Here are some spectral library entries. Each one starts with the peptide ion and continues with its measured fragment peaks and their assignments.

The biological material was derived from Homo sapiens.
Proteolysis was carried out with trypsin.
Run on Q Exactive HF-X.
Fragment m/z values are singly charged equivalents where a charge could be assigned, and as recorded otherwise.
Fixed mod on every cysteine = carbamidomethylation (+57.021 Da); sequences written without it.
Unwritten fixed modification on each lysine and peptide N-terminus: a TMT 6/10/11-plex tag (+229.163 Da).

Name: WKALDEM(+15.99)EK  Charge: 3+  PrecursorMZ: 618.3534
<pre>
110.072 14
120.081 5
136.076 6
156.124 3
173.150 6
175.119 6
176.160 5
186.153 4
188.160 5
214.081 3
230.171 76 (tag ion)
248.181 6
273.213 4
297.120 4
301.245 4
315.131 4
376.277 21 (y1)
388.256 6 (a1)
416.251 5 (b1)
433.297 4
472.297 4
479.319 3 (b4^2+)
505.320 7 (y2)
667.400 5
672.519 4
700.513 3
718.403 5
738.440 5
745.515 6 (a2)
773.509 9 (b2)
799.582 4
809.472 5
817.554 4
832.427 7 (y5-CH4SO)
844.547 12 (b3)
916.535 5
918.543 4
929.636 8
958.634 6
1016.550 5 (y7-CH4SO)
1044.663 6 (a5)
1072.659 44 (b5)
1115.702 4
1174.707 17
1201.702 12 (b6)
1285.740 3
1359.773 5
1374.813 7
1414.785 3
1432.792 11
1475.800 9
1479.818 3
1480.810 4
1548.899 5
1560.892 7
1614.914 4
1631.926 28
1633.933 52
1680.906 3
1696.933 5
1704.018 22
1772.047 5
1790.055 100
1839.029 4
</pre>
How sure: 99%